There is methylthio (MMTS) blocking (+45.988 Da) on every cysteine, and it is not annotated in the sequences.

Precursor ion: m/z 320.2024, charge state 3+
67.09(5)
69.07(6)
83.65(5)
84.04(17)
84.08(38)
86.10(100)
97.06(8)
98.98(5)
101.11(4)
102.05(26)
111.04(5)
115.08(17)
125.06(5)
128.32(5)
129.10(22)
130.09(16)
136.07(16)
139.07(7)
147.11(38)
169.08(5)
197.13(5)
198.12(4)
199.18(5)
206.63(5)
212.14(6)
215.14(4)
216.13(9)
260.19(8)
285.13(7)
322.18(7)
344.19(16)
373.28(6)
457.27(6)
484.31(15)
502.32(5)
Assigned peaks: y1 +K at 147.11, y2 +I at 260.19, y3 +L at 373.28, y4 +E at 502.32, b2 +KS at 216.13, b3 +Q at 344.19, b4 +I at 457.27, y1-H2O at 129.10, y1-NH3 at 130.09, y4-H2O at 484.31, a1 at 101.11, imm E-H2O at 84.04, imm K-NH3 at 84.08, imm L/I at 86.10, imm E at 102.05
Proposed sequence: KSQIELIK
Confidence: 99%
Lower-ranked matches: none
Elemental formula: C43H79N11O13; Calculated monoisotopic mass: 957.5859 Da; Precursor mass error: -0.5 ppm

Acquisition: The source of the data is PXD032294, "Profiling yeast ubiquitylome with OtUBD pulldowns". The sample is from Saccharomyces cerevisiae. The digestion used trypsin. The instrument used was Q Exactive.